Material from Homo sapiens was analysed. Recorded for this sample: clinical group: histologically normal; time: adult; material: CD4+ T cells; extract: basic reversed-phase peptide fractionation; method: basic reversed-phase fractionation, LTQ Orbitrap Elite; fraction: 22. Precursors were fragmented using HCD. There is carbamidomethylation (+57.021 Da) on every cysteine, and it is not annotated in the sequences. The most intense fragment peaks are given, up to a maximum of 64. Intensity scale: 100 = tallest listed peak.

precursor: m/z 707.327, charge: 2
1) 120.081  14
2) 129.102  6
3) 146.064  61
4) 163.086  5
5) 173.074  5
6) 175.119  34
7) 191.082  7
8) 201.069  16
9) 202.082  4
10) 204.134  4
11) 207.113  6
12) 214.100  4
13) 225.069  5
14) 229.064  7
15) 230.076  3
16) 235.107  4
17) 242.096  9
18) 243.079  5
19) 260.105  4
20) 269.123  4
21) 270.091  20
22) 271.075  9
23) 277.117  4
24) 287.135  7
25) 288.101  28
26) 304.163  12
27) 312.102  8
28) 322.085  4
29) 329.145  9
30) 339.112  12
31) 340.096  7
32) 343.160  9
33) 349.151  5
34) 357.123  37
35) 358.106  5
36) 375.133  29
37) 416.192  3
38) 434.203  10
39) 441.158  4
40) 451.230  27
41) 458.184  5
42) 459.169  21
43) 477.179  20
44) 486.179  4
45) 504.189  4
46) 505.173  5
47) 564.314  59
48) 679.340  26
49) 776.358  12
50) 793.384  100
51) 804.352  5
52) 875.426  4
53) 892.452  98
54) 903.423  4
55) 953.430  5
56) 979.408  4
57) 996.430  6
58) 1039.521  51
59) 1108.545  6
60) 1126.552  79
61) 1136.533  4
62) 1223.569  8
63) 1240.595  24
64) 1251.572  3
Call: (ac)-MNSFVNDIFER 0.99
Theoretical neutral mass: 1412.6395 Da
Backbone bonds with an ion: 10 of 10
Order taken from the database: none
Fragment assignments: 175.119 is y1 +R, 304.163 is y2 +E, 451.230 is y3 +F, 564.314 is y4 +I, 679.340 is y5 +D, 793.384 is y6 +N, 892.452 is y7 +V, 1039.521 is y8 +F, 1126.552 is y9 +S, 1240.595 is y10 +N, 288.101 is b2 +(ac)-MN, 375.133 is b3 +S, 287.135 is y2-NH3, 434.203 is y3-NH3, 776.358 is y6-NH3, 875.426 is y7-NH3, 1108.545 is y9-H2O, 1223.569 is y10-NH3, 270.091 is b2-H2O, 271.075 is b2-NH3, 357.123 is b3-H2O, 358.106 is b3-NH3, 504.189 is b4-H2O, 505.173 is b4-NH3, 146.064 is a1, 260.105 is a2, 202.082 is internal-NS, 207.113 is internal-SF-CO, 230.076 is internal-ND, 235.107 is internal-SF, 277.117 is internal-FE, 329.145 is internal-VND, 343.160 is internal-NDI, 349.151 is internal-NSF, 120.081 is immonium F